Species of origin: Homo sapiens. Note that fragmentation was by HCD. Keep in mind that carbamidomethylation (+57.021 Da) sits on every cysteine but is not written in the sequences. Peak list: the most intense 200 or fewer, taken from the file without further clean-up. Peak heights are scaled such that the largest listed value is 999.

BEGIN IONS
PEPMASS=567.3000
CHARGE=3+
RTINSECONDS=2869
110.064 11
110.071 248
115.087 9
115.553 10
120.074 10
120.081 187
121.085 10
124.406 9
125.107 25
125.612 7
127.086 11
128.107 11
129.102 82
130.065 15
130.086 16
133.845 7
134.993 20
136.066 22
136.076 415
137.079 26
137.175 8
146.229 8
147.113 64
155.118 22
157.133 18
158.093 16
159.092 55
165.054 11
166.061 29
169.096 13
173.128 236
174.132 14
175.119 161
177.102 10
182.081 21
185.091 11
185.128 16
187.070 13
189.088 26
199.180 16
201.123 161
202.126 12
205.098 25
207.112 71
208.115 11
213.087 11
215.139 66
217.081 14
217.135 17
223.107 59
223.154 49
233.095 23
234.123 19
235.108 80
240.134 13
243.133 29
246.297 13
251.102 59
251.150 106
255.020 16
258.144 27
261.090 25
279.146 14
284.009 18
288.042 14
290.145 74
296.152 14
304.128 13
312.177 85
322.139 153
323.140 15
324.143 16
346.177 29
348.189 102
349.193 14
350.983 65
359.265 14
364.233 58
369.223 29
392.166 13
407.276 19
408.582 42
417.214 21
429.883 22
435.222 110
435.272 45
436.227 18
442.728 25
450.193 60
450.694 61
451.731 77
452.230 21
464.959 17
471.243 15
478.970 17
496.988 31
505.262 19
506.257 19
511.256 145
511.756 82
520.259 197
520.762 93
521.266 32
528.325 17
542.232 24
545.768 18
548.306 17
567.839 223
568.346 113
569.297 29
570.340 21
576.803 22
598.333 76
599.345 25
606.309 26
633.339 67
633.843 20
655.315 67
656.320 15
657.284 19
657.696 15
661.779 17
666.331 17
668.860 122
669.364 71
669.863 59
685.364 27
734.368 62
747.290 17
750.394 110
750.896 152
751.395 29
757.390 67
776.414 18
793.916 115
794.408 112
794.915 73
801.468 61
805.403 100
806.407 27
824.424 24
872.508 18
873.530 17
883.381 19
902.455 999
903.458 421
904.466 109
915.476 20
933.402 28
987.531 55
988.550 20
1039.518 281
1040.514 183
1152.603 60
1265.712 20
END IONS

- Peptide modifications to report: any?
  No modifications to list.

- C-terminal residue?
  R (arginine).

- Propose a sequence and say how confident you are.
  {"LSYALIHPATTLEDR": "90%"}

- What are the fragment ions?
  y1 at 175.119 | y2 at 290.145 | y6 at 734.368 | y7 at 805.403 | y8 at 902.455 | y8 2+ at 451.731 | y9 at 1039.518 | y9 2+ at 520.259 | y10 at 1152.603 | y10 2+ at 576.803 | y11 2+ at 633.339 | y12 2+ at 668.860 | y13 2+ at 750.394 | y14 2+ at 793.916 | b2 at 201.123 | b4 at 435.222 | b5 at 548.306 | y1-NH3 at 158.093 | y8-H2O 2+ at 442.728 | y9-H2O 2+ at 511.256 | b3-H2O at 346.177 | b4-H2O at 417.214 | a2 at 173.128 | internal-AL-CO at 157.133 | internal-PA at 169.096 | internal-AL at 185.128 | internal-YA-CO at 207.112 | internal-TL at 215.139 | internal-SY-CO at 223.107 | internal-IH-CO at 223.154 | internal-YA at 235.108 | internal-LE at 243.133 | internal-SY at 251.102 | internal-IH at 251.150 | internal-SYA-H2O at 304.128 | internal-SYA at 322.139 | internal-YAL at 348.189 | internal-LIH at 364.233 | internal-ALIH at 435.272 | imm. H at 110.071 | imm. Y at 136.076 | imm. Y 13C at 137.079 | a2 13C at 174.132 | b2 13C at 202.126 | internal-YA-CO 13C at 208.115 | internal-SYA 13C at 323.140 | internal-YAL 13C at 349.193 | b4 13C at 436.227 | y8 2+ 13C at 452.230 | y9-H2O 2+ 13C at 511.756 | y9 2+ 13C at 520.762 | y9 2+ 13C2 at 521.266 | y11 2+ 13C at 633.843 | y12 2+ 13C at 669.364 | y12 2+ 13C2 at 669.863 | y13 2+ 13C at 750.896 | y13 2+ 13C2 at 751.395 | y7 13C at 806.407 | y8 13C at 903.458 | y8 13C2 at 904.466 | y9 13C at 1040.514

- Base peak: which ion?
  The ion at m/z 902.455 is y8, corresponding to the last 8 residues (PATTLEDR), charge 1+.

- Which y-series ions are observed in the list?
  y1, y2, y6, y7, y8, y9, y10, y11, y12, y13 and y14.